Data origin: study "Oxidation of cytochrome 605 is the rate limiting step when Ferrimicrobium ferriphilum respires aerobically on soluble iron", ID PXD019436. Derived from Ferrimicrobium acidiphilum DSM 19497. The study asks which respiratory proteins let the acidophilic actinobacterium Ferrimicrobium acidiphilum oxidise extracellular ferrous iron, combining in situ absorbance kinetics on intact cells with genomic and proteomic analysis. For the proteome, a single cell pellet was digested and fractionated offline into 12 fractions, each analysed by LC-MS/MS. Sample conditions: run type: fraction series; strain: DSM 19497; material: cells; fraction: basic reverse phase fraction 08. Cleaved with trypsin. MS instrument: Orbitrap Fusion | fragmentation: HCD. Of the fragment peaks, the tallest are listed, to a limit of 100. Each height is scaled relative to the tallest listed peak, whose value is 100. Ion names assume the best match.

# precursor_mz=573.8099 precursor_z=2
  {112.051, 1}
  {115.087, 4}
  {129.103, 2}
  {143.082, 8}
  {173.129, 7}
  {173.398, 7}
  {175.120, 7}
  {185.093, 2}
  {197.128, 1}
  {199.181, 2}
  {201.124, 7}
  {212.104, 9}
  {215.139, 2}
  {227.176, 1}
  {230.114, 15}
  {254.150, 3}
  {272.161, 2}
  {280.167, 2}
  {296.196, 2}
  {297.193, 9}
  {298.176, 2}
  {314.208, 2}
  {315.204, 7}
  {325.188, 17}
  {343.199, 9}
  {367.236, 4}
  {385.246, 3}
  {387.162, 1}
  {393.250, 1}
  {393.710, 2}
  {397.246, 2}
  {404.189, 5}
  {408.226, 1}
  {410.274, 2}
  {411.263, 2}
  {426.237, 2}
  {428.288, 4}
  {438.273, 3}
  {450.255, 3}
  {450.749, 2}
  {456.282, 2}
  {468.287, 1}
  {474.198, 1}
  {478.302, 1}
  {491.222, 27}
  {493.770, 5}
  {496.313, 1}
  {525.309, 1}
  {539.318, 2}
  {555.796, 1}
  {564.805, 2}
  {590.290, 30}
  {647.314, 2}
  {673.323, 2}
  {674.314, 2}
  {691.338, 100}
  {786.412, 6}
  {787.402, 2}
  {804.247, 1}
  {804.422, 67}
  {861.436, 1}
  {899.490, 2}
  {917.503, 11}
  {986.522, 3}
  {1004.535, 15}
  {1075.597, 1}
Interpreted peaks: y1 +R at 175.120; y3 +ND at 404.189; y4 +S at 491.222; y5 +V at 590.290; y6 +T at 691.338; y7 +L at 804.422; y8 +L at 917.503; y9 +S at 1004.535; b2 +AA at 143.082; b3 +S at 230.114; b4 +L at 343.199; b5 +L at 456.282; y3-NH3 at 387.162; y4-NH3 at 474.198; y6-H2O at 673.323; y6-NH3 at 674.314; y7-H2O at 786.412; y7-NH3 at 787.402; y7-H2O++ at 393.710; y8-H2O at 899.490; y8-H2O++ at 450.255; y8-NH3++ at 450.749; y9-H2O at 986.522; y9-H2O++ at 493.770; b3-H2O at 212.104; b4-H2O at 325.188; b5-H2O at 438.273; b6-H2O at 539.318; a2 at 115.087; a4 at 315.204; a5 at 428.288; p-H2O++ at 564.805; int(SL-CO) at 173.129; int(LT-H2O) at 197.128; int(LL-CO) at 199.181; int(SL) at 201.124; int(LT) at 215.139; int(LL) at 227.176; int(ASL-H2O) at 254.150; int(ASL) at 272.161; int(SLL-H2O) at 296.196; int(SLL) at 314.208; int(ASLL) at 385.246
Sequence: AASLLTVSNDR
Confidence: 0.99
Mods: none
Elemental formula: C47H83N15O18
Calculated mass: 1145.6041 Da
Precursor mass error: +1.0 ppm
Cleavages seen: 8 of 10
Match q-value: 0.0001
Order taken from the database: N9-D10